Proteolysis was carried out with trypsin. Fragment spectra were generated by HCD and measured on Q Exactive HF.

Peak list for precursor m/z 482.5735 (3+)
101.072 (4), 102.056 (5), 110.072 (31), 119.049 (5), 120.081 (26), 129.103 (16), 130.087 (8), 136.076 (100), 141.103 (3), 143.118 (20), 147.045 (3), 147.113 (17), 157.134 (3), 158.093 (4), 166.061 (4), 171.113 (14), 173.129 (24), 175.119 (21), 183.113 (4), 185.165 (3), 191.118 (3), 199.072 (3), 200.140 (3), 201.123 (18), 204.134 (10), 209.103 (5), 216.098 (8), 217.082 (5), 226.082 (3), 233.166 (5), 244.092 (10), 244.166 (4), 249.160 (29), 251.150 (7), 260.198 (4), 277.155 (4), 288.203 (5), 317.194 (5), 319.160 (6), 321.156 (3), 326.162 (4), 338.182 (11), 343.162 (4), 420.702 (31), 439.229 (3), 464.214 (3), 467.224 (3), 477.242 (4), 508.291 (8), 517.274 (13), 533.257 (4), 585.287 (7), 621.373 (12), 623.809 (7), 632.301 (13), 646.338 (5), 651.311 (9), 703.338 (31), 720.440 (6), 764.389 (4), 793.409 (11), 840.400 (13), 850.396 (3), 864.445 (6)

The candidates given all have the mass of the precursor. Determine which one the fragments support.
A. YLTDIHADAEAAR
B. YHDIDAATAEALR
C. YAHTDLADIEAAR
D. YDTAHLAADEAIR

Answer: A

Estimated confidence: very high
Explained peaks:
Imm-Y: 136.076
y(7): 703.338
Imm-H: 110.072
y(8)++: 420.702
a(2): 249.160
y(1): 175.119
y(6): 632.301
y(5): 517.274
y(8): 840.400
y(11)++: 585.287
internal IH: 251.150
Imm-E: 102.056
internal HA: 209.103
internal TD: 217.082
y(3): 317.194
internal AEAA: 343.162
b(2): 277.155
y(1)-NH3: 158.093
y(9)++: 477.242
internal TD-H2O: 199.072
internal TDIH: 467.224
Another precursor seems to contribute: VAFLQEEK/2 at m/z 482.26, with y(1) 147.113, b(2) 171.113, y(4) 533.257, y(5) 646.338, y(6) 793.409, y(7) 864.445